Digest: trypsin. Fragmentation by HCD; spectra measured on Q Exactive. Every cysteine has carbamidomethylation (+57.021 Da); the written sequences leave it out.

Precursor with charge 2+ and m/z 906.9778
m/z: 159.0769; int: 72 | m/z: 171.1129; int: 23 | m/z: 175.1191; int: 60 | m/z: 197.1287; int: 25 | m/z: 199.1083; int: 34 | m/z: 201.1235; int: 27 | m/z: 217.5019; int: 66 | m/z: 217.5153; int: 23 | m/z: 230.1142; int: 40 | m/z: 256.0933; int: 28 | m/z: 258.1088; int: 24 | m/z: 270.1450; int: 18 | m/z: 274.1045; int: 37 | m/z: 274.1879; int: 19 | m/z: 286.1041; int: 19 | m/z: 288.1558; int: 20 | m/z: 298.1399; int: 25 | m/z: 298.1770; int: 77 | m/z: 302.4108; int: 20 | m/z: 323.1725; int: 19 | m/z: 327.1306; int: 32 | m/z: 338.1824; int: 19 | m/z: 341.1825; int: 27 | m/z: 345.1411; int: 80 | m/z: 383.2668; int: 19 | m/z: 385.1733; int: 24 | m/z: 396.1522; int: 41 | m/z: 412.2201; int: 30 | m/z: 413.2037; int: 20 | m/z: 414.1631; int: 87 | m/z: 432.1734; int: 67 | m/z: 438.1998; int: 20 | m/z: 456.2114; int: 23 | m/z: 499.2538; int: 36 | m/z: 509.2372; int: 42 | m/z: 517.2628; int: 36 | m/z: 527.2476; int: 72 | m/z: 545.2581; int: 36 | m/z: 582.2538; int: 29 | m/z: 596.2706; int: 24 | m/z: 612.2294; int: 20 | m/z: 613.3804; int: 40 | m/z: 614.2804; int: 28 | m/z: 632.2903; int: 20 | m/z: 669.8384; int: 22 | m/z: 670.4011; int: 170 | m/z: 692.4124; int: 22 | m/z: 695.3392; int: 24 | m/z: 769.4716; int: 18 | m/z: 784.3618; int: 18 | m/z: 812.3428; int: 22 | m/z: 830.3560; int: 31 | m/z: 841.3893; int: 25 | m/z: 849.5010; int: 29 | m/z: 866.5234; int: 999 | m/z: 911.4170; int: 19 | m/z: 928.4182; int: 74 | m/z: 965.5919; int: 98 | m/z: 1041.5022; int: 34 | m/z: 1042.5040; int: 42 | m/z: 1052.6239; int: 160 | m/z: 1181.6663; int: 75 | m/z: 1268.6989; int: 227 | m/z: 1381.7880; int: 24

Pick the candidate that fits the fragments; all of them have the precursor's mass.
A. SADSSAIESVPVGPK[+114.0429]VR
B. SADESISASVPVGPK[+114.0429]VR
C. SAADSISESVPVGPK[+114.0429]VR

Option C.

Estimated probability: 99%
Peak annotations: 866.52: y7 | 1268.70: y11 | 670.40: y5 | 1052.62: y9 | 965.59: y8 | 414.16: b5-H2O | 345.14: b4 | 1181.67: y10 | 159.08: b2 | 527.25: b6-H2O | 432.17: b5 | 175.12: y1 | 230.11: b3 | 613.38: y4 | 274.10: ADS internal | 517.26: a6 | 545.26: b6 | 327.13: b4-H2O | 830.36: b9-H2O | 849.50: y7-NH3 | 256.09: ADS-H2O internal | 614.28: b7-H2O | 201.12: SI internal | 197.13: VP internal | 1381.79: y12 | 258.11: AAD internal | 692.41: PVGPK[+114.0429]V internal | 288.16: SIS internal | 413.20: ESVP internal | 632.29: b7 | 274.19: y2 | 769.47: y6 | 270.15: SIS-H2O internal